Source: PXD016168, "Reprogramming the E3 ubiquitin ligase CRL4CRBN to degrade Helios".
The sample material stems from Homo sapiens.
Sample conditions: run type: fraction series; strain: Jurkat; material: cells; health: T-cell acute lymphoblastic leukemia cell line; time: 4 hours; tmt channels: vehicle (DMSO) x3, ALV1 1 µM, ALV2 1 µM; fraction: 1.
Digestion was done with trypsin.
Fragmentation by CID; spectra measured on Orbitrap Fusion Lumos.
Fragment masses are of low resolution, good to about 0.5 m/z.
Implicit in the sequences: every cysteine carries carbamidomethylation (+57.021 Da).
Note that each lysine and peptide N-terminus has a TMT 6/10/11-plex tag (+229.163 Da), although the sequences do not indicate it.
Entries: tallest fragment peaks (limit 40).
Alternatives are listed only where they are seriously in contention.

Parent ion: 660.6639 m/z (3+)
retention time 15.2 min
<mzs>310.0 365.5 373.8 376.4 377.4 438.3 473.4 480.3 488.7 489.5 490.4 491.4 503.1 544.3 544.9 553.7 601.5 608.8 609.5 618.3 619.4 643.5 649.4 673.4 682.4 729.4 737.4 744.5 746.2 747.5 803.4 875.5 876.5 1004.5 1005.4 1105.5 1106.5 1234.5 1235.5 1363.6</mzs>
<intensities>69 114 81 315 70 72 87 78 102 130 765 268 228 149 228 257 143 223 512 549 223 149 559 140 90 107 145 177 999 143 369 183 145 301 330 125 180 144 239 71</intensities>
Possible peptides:
1. QEEQMETEQQNK	99%
Mods: only the fixed ones
Formula: C75[13C]8H136N20[15N]2O31S
Matched intensity: 58%
Bonds covered: 7 of 11
Neutral mass: 1978.970 Da
Stretches of unproven order: Q1-Q4, M5-E6
Matched peaks: y3^2 (310.0), y4^2 (373.8), y1 (376.4), y1 isotope (377.4), y6^2 (488.7), y2 (490.4), y2 isotope (491.4), b6^2 (503.1), b7-H2O^2 or y7-H2O^2 (544.3), y7^2 or b7^2 (553.7), b8-H2O^2 (608.8), y3 (618.3), y3 isotope (619.4), y4-NH3 (729.4), b4 (744.5), b10^2 (746.2), y5 or b5 (875.5), b6 (1004.5), b7 (1105.5), b8 (1234.5)